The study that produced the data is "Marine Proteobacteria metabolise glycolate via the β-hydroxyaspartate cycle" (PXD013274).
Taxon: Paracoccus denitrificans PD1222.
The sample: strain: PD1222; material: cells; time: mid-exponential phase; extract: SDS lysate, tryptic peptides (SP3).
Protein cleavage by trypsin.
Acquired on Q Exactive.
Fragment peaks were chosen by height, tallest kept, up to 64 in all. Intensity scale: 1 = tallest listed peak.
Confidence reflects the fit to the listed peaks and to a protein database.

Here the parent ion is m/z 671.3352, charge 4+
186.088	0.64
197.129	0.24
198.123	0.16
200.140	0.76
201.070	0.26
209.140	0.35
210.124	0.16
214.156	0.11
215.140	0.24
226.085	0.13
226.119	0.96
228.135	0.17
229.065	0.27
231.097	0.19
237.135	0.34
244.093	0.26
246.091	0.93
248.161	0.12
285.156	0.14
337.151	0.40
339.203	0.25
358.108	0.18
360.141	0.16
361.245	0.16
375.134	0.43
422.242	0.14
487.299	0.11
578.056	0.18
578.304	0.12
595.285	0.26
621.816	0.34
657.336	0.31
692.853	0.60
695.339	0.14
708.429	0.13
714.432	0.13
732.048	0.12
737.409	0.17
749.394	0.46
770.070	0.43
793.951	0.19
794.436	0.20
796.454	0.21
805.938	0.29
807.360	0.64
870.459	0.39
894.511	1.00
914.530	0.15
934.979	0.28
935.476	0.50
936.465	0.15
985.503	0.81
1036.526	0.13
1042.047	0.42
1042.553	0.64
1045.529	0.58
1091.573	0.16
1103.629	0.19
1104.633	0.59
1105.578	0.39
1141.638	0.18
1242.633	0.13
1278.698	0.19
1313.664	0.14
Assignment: MNEPQITEELIAAHGLKPDEYQR
Reliability: 99%
Next best: nothing close
Modified residues: none
Chemical formula: C116H184N32O39S
Calculated monoisotopic mass: 2681.3119 Da
Matched intensity: 54%
Bonds covered: 13 of 22
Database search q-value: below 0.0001
Protein: Phosphoribosylformylglycinamidine synthase subunit PurL (purL, A1B943)
Position in protein: 1-23
Species: Paracoccus denitrificans
Ion assignments: internal-IT-H2O (197.129), internal-PQ-CO (198.123), internal-IT (215.140), internal-PQ (226.119), b2-NH3 (229.065), internal-TE (231.097), internal-NE (244.093), b2 (246.091), internal-PQI (339.203), b3-NH3 (358.108), internal-TEE (360.141), b3 (375.134), y4 (595.285), y10++ (621.816), y11++ (657.336), y12++ (692.853), y13++ (749.394), y20+++ (770.070), y14++ (805.938), y6 (807.360), y15++ (870.459), y16++ (934.979), y16++ iso1 (935.476), y17++ (985.503), y18++ (1042.047), y18++ iso1 (1042.553), y10 (1242.633), y11 (1313.664)